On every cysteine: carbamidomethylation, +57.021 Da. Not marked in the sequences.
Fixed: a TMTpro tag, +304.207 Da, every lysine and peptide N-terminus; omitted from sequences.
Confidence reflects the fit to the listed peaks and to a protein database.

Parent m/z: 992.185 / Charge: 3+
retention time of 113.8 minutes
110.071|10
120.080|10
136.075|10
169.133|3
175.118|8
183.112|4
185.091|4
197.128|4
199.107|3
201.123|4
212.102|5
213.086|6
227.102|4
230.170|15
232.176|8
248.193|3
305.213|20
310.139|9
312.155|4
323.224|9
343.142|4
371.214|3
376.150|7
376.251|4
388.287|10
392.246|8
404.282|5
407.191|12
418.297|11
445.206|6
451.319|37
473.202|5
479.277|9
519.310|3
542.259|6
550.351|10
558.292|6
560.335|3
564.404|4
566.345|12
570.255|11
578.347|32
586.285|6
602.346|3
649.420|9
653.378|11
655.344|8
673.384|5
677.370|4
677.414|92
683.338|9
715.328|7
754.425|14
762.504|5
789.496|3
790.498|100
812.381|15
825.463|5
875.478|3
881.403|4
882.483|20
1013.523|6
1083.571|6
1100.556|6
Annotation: 451.319 -> y(1), 566.345 -> y(2), 653.378 -> y(3), 754.425 -> y(4), 825.463 -> y(5), 882.483 -> y(6), 1013.523 -> y(7), 1100.556 -> y(8), 392.246 -> b(1), 479.277 -> b(2), 578.347 -> b(3), 677.414 -> b(4), 790.498 -> b(5), 560.335 -> b(3)-H2O, 550.351 -> a(3), 649.420 -> a(4), 762.504 -> a(5), 183.112 -> internal-LS-H2O, 185.091 -> internal-PD-CO, 201.123 -> internal-LS, 213.086 -> internal-PD, 310.139 -> internal-PPD, 376.150 -> internal-PDY, 407.191 -> internal-PPPD, 473.202 -> internal-PPDY, 570.255 -> internal-PPPDY, 586.285 -> internal-PPDYL, 683.338 -> internal-PPPDYL, 715.328 -> internal-PPDYLE, 136.075 -> imm(Y), 305.213 -> tag ion
Sequence: SSVVIPPPDYLECLSMGATSDK [99%]
Elemental formula: C118[13C]14H214N26[15N]4O42S2 | Calculated monoisotopic mass: 2973.5324 Da | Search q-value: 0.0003 | Taxon: Mus musculus | Measured neutral mass: 2973.533 Da | Order not fixed by the main ion series: P6-L14

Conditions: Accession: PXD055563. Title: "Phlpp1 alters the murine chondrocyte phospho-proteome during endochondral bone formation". This sample is of Mus musculus origin. Recorded for this sample: material: chondrocytes; extract: total protein (unenriched); fraction: 06. For digestion, trypsin was used. Instrument used: Orbitrap Fusion Lumos.